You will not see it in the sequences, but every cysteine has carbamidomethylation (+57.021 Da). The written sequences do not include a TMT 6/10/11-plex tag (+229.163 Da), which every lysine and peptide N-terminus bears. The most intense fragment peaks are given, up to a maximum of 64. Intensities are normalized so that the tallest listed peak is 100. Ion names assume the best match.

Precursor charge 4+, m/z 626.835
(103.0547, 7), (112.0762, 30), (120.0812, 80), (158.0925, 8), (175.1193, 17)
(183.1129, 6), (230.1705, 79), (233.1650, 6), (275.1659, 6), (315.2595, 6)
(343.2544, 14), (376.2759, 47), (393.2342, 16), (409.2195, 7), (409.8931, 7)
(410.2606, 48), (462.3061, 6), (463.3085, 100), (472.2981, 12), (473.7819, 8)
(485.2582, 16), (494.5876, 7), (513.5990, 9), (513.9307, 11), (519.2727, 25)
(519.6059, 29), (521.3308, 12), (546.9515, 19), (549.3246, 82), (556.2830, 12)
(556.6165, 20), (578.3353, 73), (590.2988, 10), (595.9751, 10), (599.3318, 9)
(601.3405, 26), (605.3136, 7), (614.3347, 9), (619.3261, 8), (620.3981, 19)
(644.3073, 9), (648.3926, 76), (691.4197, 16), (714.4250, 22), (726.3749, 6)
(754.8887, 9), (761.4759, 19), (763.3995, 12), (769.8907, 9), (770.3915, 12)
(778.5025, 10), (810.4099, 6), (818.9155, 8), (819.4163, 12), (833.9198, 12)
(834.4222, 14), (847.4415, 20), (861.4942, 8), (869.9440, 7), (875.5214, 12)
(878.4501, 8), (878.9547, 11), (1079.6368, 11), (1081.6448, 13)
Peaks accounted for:
  120.0812 imm F
  230.1705 cleaved tag
  275.1659 b2++
  376.2759 y1
  393.2342 b1
  463.3085 y2
  473.7819 b6++
  521.3308 a2
  549.3246 b2
  578.3353 y3
  620.3981 a3
  644.3073 y9++
  648.3926 b3
  691.4197 y4
  761.4759 b4
  769.8907 b12++
  770.3915 b12++ isotope
  833.9198 b13++
  834.4222 b13++ isotope
  875.5214 b5
Leading candidate: YRVLNASAIPEGQFIDSK with a calcium ion in place of two protons (+37.947 Da); the site is not settled (0.90)
Organism: Mus musculus
Precursor neutral mass: 2503.311 Da

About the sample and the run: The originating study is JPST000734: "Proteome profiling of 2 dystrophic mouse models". The sample comes from Mus musculus. Sample details: strain: C57BL/6 background; material: tibialis anterior muscle; health: mixed: healthy and Duchenne muscular dystrophy models; time: 80 weeks of age; multiplexed genotypes: wild type, mdx, mdx52 (3 mice each); fraction: IEF fraction 45. The proteins were cleaved with trypsin. The instrument was Q Exactive, and the fragmentation method was HCD.